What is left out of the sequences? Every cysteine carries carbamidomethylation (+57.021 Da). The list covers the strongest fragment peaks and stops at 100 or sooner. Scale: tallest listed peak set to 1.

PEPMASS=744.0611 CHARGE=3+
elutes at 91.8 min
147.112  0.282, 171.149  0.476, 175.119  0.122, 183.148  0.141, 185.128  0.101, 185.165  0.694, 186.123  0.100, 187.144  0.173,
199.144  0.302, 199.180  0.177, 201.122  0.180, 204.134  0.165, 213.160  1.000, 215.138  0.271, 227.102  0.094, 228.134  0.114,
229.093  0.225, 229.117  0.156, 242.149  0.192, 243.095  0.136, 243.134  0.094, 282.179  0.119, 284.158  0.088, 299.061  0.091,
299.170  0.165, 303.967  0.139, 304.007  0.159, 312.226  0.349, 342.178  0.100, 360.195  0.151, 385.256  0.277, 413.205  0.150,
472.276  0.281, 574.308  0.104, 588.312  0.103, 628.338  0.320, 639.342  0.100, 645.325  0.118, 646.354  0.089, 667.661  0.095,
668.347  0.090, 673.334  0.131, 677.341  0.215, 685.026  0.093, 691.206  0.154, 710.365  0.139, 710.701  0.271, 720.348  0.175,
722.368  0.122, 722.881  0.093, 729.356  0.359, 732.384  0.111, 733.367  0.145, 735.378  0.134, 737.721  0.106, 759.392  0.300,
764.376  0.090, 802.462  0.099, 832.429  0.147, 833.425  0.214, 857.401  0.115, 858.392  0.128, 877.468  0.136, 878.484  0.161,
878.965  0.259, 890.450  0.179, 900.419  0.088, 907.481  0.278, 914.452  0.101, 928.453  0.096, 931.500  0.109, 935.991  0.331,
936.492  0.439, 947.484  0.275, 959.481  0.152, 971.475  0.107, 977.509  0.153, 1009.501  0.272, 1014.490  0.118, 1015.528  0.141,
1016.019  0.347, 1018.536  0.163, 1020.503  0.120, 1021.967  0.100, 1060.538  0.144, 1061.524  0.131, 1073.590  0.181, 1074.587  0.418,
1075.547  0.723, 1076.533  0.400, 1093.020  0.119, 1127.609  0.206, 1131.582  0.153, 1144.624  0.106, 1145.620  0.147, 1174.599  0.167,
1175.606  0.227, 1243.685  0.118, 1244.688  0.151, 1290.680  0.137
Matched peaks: y1 +R 175.119 | y3 +PL 385.256 | y7 877.468 | y9 +HL 1127.609 | y10 +Y 1290.680 | y14(2+) 878.965 | y15(2+) +G 907.481 | y16(2+) +G 935.991 | y17(2+) +M[+15.9949] 1009.501 | b2 +LV 213.160 | b3 +M[+15.9949] 360.195 | b12(2+) 677.341 | y17-64(2+) 977.509 | b3-18 342.178 | b12-18(2+) 668.347 | b15-17(2+) 858.392 | b16-18(2+) 914.452 | a2 185.165 | y16(2+) 13C 936.492
Proposed peptides:
- LVM[+15.9949]GGPQQLYHLDTYIPLR [very high, 99%]
Modified residues: oxidation on M3 | Chemical formula: C102H160N26O28S | Calculated monoisotopic mass: 2229.1616 Da | Share of listed intensity explained: 26% | Bonds covered: 9 of 18 | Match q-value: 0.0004 | From protein: PIH1 domain-containing protein 1 (PIH1D1, Q0VCI6) | Location: 244-262

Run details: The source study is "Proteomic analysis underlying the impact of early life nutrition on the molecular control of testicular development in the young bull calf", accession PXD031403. Sample organism: Bos taurus. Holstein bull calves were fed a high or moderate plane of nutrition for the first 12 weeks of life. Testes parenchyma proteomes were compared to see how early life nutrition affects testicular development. Experimental condition: material: testes parenchyma. enzyme=trypsin. Data were collected with HCD fragmentation on Q Exactive.